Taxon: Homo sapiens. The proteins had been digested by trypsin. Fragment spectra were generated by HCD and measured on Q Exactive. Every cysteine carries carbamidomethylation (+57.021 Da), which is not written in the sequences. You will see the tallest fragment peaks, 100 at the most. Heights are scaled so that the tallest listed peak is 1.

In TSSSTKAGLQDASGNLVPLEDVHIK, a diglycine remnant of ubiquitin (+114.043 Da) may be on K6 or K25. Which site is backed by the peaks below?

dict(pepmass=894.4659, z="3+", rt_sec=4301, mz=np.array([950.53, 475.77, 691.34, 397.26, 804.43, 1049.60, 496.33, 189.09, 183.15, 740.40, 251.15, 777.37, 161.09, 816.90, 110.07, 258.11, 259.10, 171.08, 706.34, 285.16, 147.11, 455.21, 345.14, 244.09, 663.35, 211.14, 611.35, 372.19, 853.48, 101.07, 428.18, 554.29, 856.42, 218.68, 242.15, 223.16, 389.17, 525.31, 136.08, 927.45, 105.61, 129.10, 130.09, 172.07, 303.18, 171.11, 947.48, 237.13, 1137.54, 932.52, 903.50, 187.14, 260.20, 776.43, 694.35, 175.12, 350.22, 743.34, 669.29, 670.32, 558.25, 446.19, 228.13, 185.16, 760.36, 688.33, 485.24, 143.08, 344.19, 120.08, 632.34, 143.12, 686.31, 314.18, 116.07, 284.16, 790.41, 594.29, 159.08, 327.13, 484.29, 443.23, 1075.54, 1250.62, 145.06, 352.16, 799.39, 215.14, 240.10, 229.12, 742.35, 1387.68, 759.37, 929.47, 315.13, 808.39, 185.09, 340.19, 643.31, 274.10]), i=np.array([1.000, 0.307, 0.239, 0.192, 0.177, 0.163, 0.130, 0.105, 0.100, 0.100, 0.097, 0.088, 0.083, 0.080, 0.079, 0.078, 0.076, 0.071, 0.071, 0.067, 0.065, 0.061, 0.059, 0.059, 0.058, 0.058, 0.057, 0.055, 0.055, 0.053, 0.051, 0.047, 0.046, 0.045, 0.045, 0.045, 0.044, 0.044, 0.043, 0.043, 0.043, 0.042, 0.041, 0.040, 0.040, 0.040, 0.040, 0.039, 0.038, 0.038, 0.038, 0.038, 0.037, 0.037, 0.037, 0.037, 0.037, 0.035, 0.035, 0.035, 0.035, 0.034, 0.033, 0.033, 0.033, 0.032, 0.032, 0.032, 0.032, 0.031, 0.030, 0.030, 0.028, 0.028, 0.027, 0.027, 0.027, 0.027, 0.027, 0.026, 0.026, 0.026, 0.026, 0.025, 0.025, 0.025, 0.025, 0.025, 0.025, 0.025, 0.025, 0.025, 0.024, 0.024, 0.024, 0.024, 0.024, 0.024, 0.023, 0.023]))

With the modification at K6, the peptide reads TSSSTK(gg)AGLQDASGNLVPLEDVHIK. It is K6, and not K25, that fits y3 at 397.26, y8²⁺ at 475.77 and y8 at 950.53.

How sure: secure
Fragment annotation: 101.07 = immonium Q, 110.07 = immonium H, 129.10 = y1-H2O, 130.09 = y1-NH3, 143.12 = internal GL-CO, 145.06 = internal SG, 147.11 = y1, 159.08 = internal AS, 161.09 = a2, 171.08 = b2-H2O, 171.11 = internal GL, 172.07 = internal GN, 183.15 = internal PL-CO, 189.09 = b2, 211.14 = internal PL, 223.16 = internal HI-CO, 228.13 = internal NL, 237.13 = internal VH, 242.15 = internal LQ, 244.09 = internal QD, 251.15 = internal HI, 258.11 = b3-H2O, 259.10 = internal SGN, 260.20 = y2, 274.10 = internal DAS, 285.16 = internal GNL, 314.18 = internal K(gg)A, 315.13 = internal QDA, 340.19 = internal PLE, 344.19 = internal TK(gg), 345.14 = b4-H2O, 350.22 = internal VHI, 352.16 = internal DVH, 372.19 = internal SGNL, 397.26 = y3, 446.19 = b5-H2O, 455.21 = internal PLED, 475.77 = y8²⁺, 484.29 = internal K(gg)AGL, 496.33 = y4, 525.31 = y9²⁺, 554.29 = internal PLEDV, 611.35 = y5, 688.33 = b6-H2O, 691.34 = internal PLEDVH, 706.34 = b6, 740.40 = y6, 759.37 = b7-H2O, 760.36 = b15²⁺, 777.37 = b7, 808.39 = b16-NH3²⁺, 816.90 = b16²⁺, 853.48 = y7, 929.47 = b9-H2O, 932.52 = y8-H2O, 947.48 = b9, 950.53 = y8, 1049.60 = y9, 1075.54 = b10